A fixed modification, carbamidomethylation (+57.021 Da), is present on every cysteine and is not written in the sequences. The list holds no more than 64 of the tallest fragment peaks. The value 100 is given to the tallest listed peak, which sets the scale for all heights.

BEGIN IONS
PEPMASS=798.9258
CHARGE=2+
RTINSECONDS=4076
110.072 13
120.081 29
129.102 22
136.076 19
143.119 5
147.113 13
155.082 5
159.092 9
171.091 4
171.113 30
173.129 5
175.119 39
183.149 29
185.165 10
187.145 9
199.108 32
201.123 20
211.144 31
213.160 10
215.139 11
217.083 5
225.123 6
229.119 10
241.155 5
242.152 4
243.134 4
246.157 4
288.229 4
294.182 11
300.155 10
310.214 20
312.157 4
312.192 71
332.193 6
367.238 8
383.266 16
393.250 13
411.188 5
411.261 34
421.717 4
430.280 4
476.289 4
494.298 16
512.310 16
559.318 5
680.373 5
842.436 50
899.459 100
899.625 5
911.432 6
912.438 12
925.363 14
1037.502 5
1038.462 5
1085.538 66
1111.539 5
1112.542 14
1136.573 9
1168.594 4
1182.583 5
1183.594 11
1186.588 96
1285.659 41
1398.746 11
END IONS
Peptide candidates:
1. TPIVTWGPGEEALAR (99%)
Elemental formula: C72H113N19O22
Precursor mass error: +3.9 ppm
Cleavages seen: 10 of 14
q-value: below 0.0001
Protein: Heptosyltransferase (MXAN_4707, Q1D3A4)
Species: Myxococcus xanthus
Measured neutral mass: 1595.837 Da
Fragment annotation: 899.459 y9 | 1186.588 y11 | 312.192 b3 | 1085.538 y10 | 842.436 y8 | 1285.659 y12 | 175.119 y1 | 411.261 b4 | 199.108 b2 | 211.144 PI internal | 171.113 a2 | 183.149 PI-28 internal | 310.214 PIV internal | 201.123 VT internal | 383.266 a4 | 494.298 b5-18 | 512.310 b5 | 393.250 b4-18 | 1398.746 y13 | 294.182 b3-18 | 185.165 IV-28 internal | 213.160 IV internal | 159.092 W immonium | 173.129 VT-28 internal | 680.373 b6-18 | 155.082 GP internal | 559.318 y5 | 430.280 y4 | 246.157 y2

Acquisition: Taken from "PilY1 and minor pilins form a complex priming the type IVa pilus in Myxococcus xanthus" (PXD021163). Sample from Myxococcus xanthus DK 1622. Sample conditions: strain: DK1622 derivative. Enzymatic digestion was performed using trypsin. Measurements were performed with Q Exactive as the instrument.